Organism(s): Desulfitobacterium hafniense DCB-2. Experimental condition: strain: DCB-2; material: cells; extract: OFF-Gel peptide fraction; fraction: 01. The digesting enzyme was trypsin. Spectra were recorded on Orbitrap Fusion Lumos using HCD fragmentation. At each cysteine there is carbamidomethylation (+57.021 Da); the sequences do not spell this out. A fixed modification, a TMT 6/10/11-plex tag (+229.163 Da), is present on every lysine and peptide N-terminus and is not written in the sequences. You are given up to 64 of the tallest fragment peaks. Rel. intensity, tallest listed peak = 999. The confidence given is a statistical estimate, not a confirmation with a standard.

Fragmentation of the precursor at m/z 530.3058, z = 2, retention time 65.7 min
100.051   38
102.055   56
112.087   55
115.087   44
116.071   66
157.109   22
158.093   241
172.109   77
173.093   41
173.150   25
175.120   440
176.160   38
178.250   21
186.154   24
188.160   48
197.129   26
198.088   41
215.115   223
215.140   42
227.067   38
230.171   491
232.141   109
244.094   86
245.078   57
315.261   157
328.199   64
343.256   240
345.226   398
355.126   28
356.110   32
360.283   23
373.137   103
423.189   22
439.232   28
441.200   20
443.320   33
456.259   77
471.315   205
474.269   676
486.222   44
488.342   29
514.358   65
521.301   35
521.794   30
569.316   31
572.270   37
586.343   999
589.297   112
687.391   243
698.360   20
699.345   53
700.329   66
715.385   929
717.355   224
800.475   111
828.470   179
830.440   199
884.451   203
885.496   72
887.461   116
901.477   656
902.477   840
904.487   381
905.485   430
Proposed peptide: LQDEIGR, secure
Mods: only the fixed ones | Elemental formula: C42[13C]4H79N12[15N]O15 | Protein: DNA gyrase subunit B (gyrB, B8FXX0) | Organism: Desulfitobacterium hafniense | Neutral mass: 1058.597 Da | Order taken from the database: none
Assignments:
100.051   38 (?)
102.055   56 (Imm-E)
112.087   55 (Imm-R-NH3)
115.087   44 (?)
116.071   66 (?)
157.109   22 (y1-H2O+)
158.093   241 (y1-NH3+)
172.109   77 (?)
173.093   41 (?)
173.150   25 (?)
175.120   440 (y1+)
176.160   38 (?)
178.250   21 (?)
186.154   24 (?)
188.160   48 (?)
197.129   26 (?)
198.088   41 (?)
215.115   223 (y2-NH3+)
215.140   42 (?)
227.067   38 (int. DE-H2O)
230.171   491 (whole tag)
232.141   109 (y2+)
244.094   86 (int. QD)
245.078   57 (int. DE)
315.261   157 (a1+)
328.199   64 (y3-NH3+)
343.256   240 (b1+)
345.226   398 (y3+)
355.126   28 (int. QDE-H2O)
356.110   32 (?)
360.283   23 (?)
373.137   103 (int. QDE)
423.189   22 (?)
439.232   28 (?)
441.200   20 (?)
443.320   33 (a2+)
456.259   77 (y4-H2O+)
471.315   205 (b2+)
474.269   676 (y4+)
486.222   44 (int. QDEI)
488.342   29 (?)
514.358   65 (?)
521.301   35 (precursor-H2O++)
521.794   30 (precursor-NH3++)
569.316   31 (b3-NH3+)
572.270   37 (y5-NH3+)
586.343   999 (b3+)
589.297   112 (y5+)
687.391   243 (a4+)
698.360   20 (b4-NH3+)
699.345   53 (y6-H2O+)
700.329   66 (y6-NH3+)
715.385   929 (b4+)
717.355   224 (y6+)
800.475   111 (a5+)
828.470   179 (b5+)
830.440   199 (?)
884.451   203 (?)
885.496   72 (b6+)
887.461   116 (?)
901.477   656 (?)
902.477   840 (?)
904.487   381 (?)
905.485   430 (?)